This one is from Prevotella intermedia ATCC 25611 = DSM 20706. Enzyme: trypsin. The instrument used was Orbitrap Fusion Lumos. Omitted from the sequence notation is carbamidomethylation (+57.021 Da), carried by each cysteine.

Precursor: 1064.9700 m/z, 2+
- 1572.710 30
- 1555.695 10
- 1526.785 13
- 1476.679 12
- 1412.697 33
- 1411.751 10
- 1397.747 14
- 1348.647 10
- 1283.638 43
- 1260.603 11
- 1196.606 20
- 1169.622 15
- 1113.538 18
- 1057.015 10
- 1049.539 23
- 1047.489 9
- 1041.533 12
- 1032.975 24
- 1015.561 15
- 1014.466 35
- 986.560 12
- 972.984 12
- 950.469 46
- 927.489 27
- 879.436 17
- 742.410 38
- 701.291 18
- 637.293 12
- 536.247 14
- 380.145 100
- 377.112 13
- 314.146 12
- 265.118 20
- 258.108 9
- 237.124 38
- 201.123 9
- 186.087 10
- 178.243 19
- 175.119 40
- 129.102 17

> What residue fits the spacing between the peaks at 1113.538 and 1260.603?
The difference is 147.065, which corresponds to phenylalanine (F), residue mass 147.068.

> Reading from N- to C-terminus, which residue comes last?
R = arginine.

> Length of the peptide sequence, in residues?
The peptide is 17 residues long.

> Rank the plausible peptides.
TYDLCESFVANKTYM[Oxidation]DR (99%)

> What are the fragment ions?
y1	175.119
y5	701.291
y8	1014.466
y9	1113.538
y10	1260.603
y12	1476.679
b2	265.118
b3	380.145
y4-CH4SO	536.247
y5-CH4SO	637.293
y7-CH4SO	879.436
y8-CH4SO	950.469
y9-CH4SO	1049.539
y10-CH4SO	1196.606
y11-CH4SO	1283.638
y13-CH4SO	1572.710
a2	237.124
parent-CH4SO 2+	1032.975
internal-CES	377.112

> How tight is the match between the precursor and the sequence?
The calculated m/z is 1064.9693, so the error is +0.6 ppm.